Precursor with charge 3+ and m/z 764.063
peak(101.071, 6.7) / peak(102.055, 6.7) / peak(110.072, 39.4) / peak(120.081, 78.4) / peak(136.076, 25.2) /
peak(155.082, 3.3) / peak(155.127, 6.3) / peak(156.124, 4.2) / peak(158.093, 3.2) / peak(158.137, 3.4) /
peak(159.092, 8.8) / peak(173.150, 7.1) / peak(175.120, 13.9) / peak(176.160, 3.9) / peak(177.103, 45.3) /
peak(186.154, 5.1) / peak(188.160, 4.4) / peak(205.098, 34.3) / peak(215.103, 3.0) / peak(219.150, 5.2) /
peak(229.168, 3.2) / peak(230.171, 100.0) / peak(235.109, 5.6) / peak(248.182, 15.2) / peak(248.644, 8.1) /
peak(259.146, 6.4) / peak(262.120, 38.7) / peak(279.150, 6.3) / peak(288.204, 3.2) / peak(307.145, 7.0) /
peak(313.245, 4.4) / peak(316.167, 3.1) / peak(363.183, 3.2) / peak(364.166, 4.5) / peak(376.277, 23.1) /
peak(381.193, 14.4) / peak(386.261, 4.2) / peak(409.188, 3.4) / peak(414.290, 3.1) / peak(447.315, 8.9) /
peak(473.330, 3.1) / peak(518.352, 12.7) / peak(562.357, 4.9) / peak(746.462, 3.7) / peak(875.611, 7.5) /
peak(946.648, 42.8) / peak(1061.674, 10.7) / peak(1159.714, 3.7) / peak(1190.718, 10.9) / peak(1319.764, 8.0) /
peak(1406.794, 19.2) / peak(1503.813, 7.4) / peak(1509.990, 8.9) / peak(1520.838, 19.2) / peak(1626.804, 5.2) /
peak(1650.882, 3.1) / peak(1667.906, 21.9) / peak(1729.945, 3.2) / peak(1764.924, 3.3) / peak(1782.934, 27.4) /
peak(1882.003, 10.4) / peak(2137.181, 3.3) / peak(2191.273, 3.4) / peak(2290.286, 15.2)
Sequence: GFGFVDFNSEEDAK[TMT6plex]AAK[TMT6plex]
Confidence in the match: confident, 99%
Other candidates: none
Modified residues: a TMT 6/10/11-plex tag on K14 and a TMT 6/10/11-plex tag on K17
Molecular formula: C98[13C]8H158N22[15N]2O32
Monoisotopic mass: 2289.1683 Da
Matched intensity: 67%
Bond coverage: 15 of 16
Protein's organism: Homo sapiens
Measured neutral mass: 2289.167 Da
Stretches of unproven order: G1-F2
Matched peaks:
| m/z | ion |
|---|---|
| 230.171 | tag ion |
| 120.081 | imm(F) |
| 177.103 | a2+ |
| 946.648 | y5+ |
| 262.120 | b3+ |
| 205.098 | b2+ |
| 1782.934 | y12+ |
| 376.277 | y1+ |
| 1667.906 | y11+ |
| 1520.838 | y10+ |
| 1406.794 | y9+ |
| 381.193 | a4+ |
| 518.352 | y3+ |
| 1190.718 | y7+ |
| 1061.674 | y6+ |
| 1882.003 | y13+ |
| 447.315 | y2+ |
| 1319.764 | y8+ |
| 875.611 | y4+ |
| 1503.813 | y10-NH3+ |
| 102.055 | imm(E) |
| 409.188 | b4+ |
| 1764.924 | y12-H2O+ |
| 1650.882 | y11-NH3+ |
| 215.103 | int VD |

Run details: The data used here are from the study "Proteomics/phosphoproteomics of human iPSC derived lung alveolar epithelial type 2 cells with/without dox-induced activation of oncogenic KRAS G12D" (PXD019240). Sample species: Homo sapiens. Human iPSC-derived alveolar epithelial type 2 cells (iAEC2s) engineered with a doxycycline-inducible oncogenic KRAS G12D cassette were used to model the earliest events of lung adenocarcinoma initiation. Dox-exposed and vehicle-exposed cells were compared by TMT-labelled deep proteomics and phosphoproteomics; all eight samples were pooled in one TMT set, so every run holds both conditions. Conditions of this sample: strain: iPSC line with NKX2-1 GFP and SFTPC tdTomato reporters; material: iPSC-derived alveolar epithelial type 2 cells; genotype: doxycycline-inducible KRAS G12D in AAVS1; extract: whole proteome; tmt mix: doxycycline vs vehicle. Proteins were subjected to digestion with trypsin. The measurements were made on Q Exactive HF-X. Processing: isotope clusters collapsed and converted to charge 1; other peaks left as measured.